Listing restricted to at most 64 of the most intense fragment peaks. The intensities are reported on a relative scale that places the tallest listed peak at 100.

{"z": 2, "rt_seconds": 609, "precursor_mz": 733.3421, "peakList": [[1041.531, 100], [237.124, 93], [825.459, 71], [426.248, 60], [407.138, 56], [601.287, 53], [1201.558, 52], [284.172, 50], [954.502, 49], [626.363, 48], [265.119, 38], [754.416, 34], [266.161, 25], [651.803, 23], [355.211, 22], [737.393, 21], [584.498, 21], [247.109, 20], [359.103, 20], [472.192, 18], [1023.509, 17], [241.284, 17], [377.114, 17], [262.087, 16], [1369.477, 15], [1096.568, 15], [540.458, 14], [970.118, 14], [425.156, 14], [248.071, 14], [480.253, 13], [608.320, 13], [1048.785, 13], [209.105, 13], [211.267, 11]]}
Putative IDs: {"YTC(cam)SEAQK(lac)AAHK": 0.90}
Mods: carbamidomethylation on C3 and lactylation on K8
Calculated monoisotopic mass: 1464.6667 Da
Mass error: +2.0 ppm
Explained intensity: 85%
Bonds covered: 10 of 11
Protein: Tyrosyl-DNA phosphodiesterase 1 (TDP1, Q9NUW8)
Protein positions: 46-57
Taxon: Homo sapiens
Precursor neutral mass: 1464.670 Da
Peak annotations:
ion	m/z
int(AH)	209.11
a2+	237.12
b2-H2O+	247.11
int(C(cam)S)	248.07
int(TC(cam))	262.09
b2+	265.12
y2-H2O+	266.16
y2+	284.17
y3+	355.21
int(C(cam)SE-H2O)	359.10
int(C(cam)SE)	377.11
b3-H2O+	407.14
b3+	425.16
y4+	426.25
y10++	601.29
y5+	626.36
y11++	651.80
y6-NH3+	737.39
y6+	754.42
y7+	825.46
y8+	954.50
y9-H2O+	1023.51
y9+	1041.53
y10+	1201.56

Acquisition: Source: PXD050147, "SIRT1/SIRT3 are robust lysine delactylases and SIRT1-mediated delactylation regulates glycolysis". Organism: Homo sapiens. Conditions of this sample: strain: HepG2; material: cells; health: hepatoblastoma; genotype: wild type; extract: lysine lactylation peptide enrichment (pan anti-Kla). Enzyme used for proteolysis: trypsin. Which instrument and fragmentation? Q Exactive HF and HCD.